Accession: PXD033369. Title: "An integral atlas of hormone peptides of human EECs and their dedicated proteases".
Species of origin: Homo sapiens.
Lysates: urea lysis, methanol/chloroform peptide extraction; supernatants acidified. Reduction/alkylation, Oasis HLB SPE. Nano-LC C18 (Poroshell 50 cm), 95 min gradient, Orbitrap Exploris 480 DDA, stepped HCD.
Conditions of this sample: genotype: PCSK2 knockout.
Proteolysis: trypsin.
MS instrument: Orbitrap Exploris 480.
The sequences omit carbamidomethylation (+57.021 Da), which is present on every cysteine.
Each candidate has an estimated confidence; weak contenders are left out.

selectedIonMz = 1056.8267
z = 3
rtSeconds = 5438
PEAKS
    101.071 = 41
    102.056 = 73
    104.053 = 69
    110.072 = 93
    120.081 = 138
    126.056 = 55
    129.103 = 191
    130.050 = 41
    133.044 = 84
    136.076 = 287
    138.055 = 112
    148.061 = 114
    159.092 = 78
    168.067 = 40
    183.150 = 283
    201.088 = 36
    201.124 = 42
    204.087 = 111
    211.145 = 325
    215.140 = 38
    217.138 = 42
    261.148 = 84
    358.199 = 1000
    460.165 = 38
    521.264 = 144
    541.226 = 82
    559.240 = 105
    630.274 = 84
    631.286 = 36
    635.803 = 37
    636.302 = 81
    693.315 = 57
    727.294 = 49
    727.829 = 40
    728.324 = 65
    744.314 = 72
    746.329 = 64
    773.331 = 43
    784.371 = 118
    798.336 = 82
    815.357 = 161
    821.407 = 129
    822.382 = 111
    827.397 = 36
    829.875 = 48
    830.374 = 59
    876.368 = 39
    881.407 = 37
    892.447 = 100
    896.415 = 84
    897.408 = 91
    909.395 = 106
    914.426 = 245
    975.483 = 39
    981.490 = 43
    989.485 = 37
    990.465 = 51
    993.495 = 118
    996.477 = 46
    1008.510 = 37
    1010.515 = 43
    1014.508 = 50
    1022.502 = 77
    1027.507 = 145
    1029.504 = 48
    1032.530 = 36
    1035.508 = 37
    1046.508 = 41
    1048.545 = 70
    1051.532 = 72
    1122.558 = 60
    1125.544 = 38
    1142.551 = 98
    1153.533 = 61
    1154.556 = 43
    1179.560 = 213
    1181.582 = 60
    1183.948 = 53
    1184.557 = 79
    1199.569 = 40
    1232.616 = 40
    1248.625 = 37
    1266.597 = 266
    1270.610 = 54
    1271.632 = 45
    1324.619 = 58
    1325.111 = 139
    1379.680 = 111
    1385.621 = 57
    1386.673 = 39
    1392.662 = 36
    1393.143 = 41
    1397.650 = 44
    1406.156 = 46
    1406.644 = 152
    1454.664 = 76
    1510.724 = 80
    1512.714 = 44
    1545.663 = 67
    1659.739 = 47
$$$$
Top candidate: AEGSDVANAVLDGADCIMLSGETAKGDYPLE
P(correct): 0.99
Modifications: only the fixed ones
Share of listed intensity explained: 63%
Backbone bonds with an ion: 26 of 30
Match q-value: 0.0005
Species: Homo sapiens
Specificity: one end was not made by the enzyme
Residues the ladder does not order: A1-E2, G3-D5, G21-E22
Ion assignments:
* 148.06 = y1 +E
* 261.15 = y2 +L
* 358.20 = y3 +P
* 521.26 = y4 +Y
* 636.30 = y5 +D
* 693.32 = y6 +G
* 821.41 = y7 +K
* 892.45 = y8 +A
* 993.50 = y9 +T
* 1179.56 = y11 +GE
* 1266.60 = y12 +S
* 1379.68 = y13 +L
* 1510.72 = y14 +M
* 201.09 = b2 +AE
* 460.17 = b5 +GSD
* 559.24 = b6 +V
* 630.27 = b7 +A
* 744.31 = b8 +N
* 815.36 = b9 +A
* 914.43 = b10 +V
* 1027.51 = b11 +L
* 1142.55 = b12 +D
* 1199.57 = b13 +G
* 1270.61 = b14 +A
* 1385.62 = b15 +D
* 1545.66 = b16 +C
* 1324.62 = b27^2
* 1406.16 = b28^2 +Y
* 1454.66 = b29^2 +P
* 130.05 = y1-18
* 975.48 = y9-18
* 541.23 = b6-18
* 727.29 = b8-17
* 798.34 = b9-17
* 896.42 = b10-18
* 897.41 = b10-17
* 183.15 = int(PL-28)
* 201.12 = int(LS)
* 211.15 = int(PL)
* 102.06 = E immonium
* 104.05 = M immonium
* 133.04 = C(cam) immonium
* 136.08 = Y immonium
* 1325.11 = b27^2 isotope